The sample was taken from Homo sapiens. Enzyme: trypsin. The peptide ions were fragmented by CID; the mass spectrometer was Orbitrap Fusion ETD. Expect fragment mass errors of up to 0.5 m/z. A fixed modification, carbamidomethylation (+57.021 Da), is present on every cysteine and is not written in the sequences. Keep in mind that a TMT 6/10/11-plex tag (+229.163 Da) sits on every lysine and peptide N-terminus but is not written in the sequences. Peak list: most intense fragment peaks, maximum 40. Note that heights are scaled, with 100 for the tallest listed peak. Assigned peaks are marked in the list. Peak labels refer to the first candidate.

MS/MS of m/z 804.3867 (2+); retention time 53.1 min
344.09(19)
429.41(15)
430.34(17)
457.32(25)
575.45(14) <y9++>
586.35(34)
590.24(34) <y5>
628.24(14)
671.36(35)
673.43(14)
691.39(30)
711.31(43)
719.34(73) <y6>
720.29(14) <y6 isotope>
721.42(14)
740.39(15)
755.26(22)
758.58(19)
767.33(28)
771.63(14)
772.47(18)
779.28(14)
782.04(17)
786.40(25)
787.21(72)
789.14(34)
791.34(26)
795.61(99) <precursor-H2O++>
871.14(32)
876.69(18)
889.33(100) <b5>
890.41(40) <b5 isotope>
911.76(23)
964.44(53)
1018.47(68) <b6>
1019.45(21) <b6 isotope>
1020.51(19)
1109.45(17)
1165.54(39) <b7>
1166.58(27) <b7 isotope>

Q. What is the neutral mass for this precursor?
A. With 1.00728 as the proton mass, (m/z − 1.00728) × 2 = 1606.759 Da.

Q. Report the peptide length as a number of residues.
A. Length: 11 residues.

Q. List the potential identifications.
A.
1) TQEWDEFPNGR (fairly confident)

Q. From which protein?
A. Methylenetetrahydrofolate reductase (NADPH) (MTHFR, P42898), residues 378 to 388.

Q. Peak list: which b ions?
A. b5, b6 and b7.